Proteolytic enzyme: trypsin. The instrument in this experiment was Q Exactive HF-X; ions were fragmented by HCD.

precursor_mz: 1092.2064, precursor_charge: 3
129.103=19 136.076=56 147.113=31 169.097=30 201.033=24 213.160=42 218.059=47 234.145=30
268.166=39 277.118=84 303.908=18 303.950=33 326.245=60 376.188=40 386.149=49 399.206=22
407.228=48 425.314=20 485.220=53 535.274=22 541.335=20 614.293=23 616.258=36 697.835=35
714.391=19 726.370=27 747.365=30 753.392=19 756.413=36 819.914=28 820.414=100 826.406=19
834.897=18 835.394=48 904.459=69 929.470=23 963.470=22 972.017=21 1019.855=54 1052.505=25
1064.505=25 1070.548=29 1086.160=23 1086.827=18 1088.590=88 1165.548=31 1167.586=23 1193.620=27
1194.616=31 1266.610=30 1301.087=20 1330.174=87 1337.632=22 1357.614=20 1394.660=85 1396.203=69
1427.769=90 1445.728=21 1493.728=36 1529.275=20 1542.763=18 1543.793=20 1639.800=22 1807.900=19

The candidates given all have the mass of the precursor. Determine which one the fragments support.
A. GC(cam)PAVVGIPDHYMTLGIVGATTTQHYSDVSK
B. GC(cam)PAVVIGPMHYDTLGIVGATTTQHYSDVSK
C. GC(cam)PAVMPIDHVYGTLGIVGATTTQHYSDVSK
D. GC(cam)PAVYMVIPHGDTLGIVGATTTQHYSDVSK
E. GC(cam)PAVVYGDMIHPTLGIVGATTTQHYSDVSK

C (GC(cam)PAVMPIDHVYGTLGIVGATTTQHYSDVSK).

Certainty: 99%
Marked peaks: y1-H2O (129.103) | imm Y (136.076) | y1 (147.113) | b2 (218.059) | y2 (234.145) | PAV internal (268.166) | b4 (386.149) | PAVM internal (399.206) | b5 (485.220) | y5 (535.274) | b6 (616.258) | y13^2 (697.835) | y14^2 (747.365) | b8 (826.406) | b16^2 (834.897) | y7 (835.394) | y29^3 (1019.855) | y9 (1064.505) | y10 (1165.548) | y22^2 (1167.586) | y11 (1266.610) | y25^2 (1330.174) | y12 (1337.632) | y13 (1394.660) | y14 (1493.728) | y29^2 (1529.275)